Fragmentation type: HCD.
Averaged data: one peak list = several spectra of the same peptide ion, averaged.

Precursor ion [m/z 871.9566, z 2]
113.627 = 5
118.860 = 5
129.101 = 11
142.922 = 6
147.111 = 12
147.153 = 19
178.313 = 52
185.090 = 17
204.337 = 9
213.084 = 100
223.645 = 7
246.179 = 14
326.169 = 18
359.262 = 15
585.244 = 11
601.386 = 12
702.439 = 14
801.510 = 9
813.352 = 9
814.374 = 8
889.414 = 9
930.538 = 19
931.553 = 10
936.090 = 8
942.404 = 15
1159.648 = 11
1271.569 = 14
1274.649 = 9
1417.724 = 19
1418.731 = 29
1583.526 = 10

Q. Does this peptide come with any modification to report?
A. None to report.

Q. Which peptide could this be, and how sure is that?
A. PDIGSDEVEVTEILVK, probability 99%

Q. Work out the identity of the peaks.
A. 129.10 is y1-H2O | 147.11 is y1 | 185.09 is a2 | 213.08 is b2 | 246.18 is y2 | 326.17 is b3 | 359.26 is y3 | 585.24 is b6 | 601.39 is y5 | 702.44 is y6 | 801.51 is y7 | 813.35 is b8 | 930.54 is y8 | 931.55 is y8 M+1 | 942.40 is b9 | 1271.57 is b12 | 1417.72 is y13 | 1418.73 is y13 M+1

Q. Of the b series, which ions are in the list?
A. b2, b3, b6, b8, b9 and b12.

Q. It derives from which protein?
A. Dihydrolipoyllysine-residue acetyltransferase component of pyruvate dehydrogenase complex (aceF, P06959), residues 111 to 126.

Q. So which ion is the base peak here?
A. Peak m/z 213.084 -> b2: the first 2 residues (PD), charge 1+.

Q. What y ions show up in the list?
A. y1, y2, y3, y5, y6, y7, y8 and y13.